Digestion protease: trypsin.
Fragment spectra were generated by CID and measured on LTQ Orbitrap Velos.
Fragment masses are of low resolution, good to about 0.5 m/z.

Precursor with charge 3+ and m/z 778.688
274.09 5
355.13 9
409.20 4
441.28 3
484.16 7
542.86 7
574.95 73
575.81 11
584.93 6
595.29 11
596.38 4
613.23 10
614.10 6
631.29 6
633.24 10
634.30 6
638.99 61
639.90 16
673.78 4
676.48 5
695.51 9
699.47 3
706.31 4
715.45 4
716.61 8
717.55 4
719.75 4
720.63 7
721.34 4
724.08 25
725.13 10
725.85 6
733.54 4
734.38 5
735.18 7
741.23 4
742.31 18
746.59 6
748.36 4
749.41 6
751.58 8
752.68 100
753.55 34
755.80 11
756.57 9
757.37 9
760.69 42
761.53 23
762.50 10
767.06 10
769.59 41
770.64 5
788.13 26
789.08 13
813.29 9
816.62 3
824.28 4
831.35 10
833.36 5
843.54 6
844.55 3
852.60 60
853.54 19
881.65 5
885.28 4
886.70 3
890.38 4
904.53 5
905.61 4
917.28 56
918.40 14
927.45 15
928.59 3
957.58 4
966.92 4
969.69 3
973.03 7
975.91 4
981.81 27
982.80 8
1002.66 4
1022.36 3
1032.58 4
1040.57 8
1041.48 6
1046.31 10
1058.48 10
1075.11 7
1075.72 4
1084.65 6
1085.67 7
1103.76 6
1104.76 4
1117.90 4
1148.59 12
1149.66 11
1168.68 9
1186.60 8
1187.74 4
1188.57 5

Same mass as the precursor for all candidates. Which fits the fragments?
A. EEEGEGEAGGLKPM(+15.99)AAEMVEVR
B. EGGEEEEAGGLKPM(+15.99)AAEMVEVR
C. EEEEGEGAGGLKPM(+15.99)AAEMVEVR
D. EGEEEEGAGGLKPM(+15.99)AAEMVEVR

EGGEEEEAGGLKPM(+15.99)AAEMVEVR (B). How many b and y ions match? 22 for A, 24 for B, 21 for C and 21 for D.

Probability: 0.99
Assigned peaks: 274.09 -> y2, 355.13 -> b4-H2O, 574.95 -> y10²⁺, 613.23 -> b6-H2O, 631.29 -> b6, 633.24 -> y5, 638.99 -> y11²⁺, 695.51 -> y12²⁺, 724.08 -> y13²⁺, 742.31 -> b7-H2O or b15-H2O²⁺, 752.68 -> y14²⁺, 788.13 -> y15²⁺, 813.29 -> b8-H2O, 831.35 -> b8, 833.36 -> y7, 852.60 -> y16²⁺, 904.53 -> y8, 917.28 -> y17²⁺ or b18²⁺, 927.45 -> b10-H2O, 928.59 -> b10-H2O M+1, 981.81 -> y18²⁺, 1046.31 -> y19²⁺, 1058.48 -> b11, 1148.59 -> y10, 1149.66 -> y10 M+1, 1186.60 -> b12, 1187.74 -> b12 M+1